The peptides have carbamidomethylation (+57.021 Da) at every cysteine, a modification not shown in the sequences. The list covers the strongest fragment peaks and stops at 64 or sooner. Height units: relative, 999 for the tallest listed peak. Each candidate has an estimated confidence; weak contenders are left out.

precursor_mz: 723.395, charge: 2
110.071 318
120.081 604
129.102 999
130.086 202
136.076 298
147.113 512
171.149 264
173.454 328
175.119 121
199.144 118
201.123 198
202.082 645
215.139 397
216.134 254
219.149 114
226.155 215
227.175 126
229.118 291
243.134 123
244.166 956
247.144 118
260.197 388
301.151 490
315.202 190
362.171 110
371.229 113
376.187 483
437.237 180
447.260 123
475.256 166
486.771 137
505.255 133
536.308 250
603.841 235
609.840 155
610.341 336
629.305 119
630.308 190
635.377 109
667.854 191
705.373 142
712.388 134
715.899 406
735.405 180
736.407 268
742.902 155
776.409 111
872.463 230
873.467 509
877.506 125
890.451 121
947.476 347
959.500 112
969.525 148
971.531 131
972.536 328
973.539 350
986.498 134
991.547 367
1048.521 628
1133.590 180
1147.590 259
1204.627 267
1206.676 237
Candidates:
- IDFVVHSVAYAPK (0.99)
Formula: C69H104N16O18; Theoretical neutral mass: 1444.7715 Da; Matched intensity: 36%; Bonds covered: 8 of 12
Ion assignments: y(1) = 147.113, y(2) = 244.166, y(3) = 315.202, y(7) = 735.405, y(8) = 872.463, y(9) = 971.531, b(2) = 229.118, b(3) = 376.187, b(4) = 475.256, y(1)-H2O = 129.102, y(1)-NH3 = 130.086, y(2)-H2O = 226.155, a(2) = 201.123, a(4) = 447.260, int(DFV) = 362.171, H immonium = 110.071, F immonium = 120.081, Y immonium = 136.076

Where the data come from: The study covers Sulfurospirillum multivorans and Sulfurospirillum cavolei NBRC 109482. Sample details: material: cells; extract: crude extract, short SDS gel cleanup. The digesting enzyme was trypsin. The spectra come from Orbitrap Fusion, and fragmentation was by HCD.